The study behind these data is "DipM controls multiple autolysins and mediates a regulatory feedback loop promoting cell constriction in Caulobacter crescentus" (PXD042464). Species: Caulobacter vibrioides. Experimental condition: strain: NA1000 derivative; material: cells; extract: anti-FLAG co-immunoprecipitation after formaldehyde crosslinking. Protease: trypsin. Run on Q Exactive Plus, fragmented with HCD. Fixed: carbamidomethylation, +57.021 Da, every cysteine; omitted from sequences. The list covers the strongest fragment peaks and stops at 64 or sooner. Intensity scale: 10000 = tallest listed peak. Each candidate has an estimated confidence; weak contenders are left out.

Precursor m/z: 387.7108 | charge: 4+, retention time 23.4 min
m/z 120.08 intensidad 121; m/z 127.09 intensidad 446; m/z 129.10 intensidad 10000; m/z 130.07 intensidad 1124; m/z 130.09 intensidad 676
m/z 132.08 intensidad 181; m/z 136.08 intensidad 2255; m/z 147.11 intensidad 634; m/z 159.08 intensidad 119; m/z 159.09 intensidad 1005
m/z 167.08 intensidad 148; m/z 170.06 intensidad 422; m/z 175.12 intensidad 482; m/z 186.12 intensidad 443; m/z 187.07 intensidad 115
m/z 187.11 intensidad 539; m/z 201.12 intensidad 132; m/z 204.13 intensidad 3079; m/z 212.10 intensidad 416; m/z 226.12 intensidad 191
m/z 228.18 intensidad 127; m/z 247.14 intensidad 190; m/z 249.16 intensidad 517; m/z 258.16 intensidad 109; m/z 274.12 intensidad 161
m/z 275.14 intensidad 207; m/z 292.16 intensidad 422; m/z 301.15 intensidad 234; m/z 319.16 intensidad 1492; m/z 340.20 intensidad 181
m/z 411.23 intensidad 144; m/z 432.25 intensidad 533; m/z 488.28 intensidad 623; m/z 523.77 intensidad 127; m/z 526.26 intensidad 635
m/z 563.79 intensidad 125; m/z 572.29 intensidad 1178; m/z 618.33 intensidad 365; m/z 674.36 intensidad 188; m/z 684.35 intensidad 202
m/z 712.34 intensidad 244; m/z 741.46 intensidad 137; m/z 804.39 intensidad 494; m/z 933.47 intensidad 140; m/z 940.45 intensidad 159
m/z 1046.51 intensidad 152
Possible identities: {"IYKPNKADWLDGK": "very high"}
Formula: C72H110N18O20; Precursor mass error: -0.2 ppm; Share of listed intensity explained: 81%; Backbone bonds with an ion: 8 of 12; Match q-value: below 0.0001; Precursor neutral mass: 1546.814 Da; Residues whose order the peaks leave open: I1-K3, N5-K6, A7-D8
Peak identities:
ion	m/z
y1-18	129.10
y2	204.13
Y immonium	136.08
y3	319.16
y10^2+	572.29
W immonium	159.09
y1-17	130.09
int PNKAD	526.26
y1	147.11
y2-17	187.11
y4	432.25
a2	249.16
y7	804.39
y2-18	186.12
int YK	292.16
int PN	212.10
y5	618.33
int PNKADW	712.34
y3-18	301.15
int KPN	340.20
int PNKA	411.23
y9^2+	523.77
int AD	187.07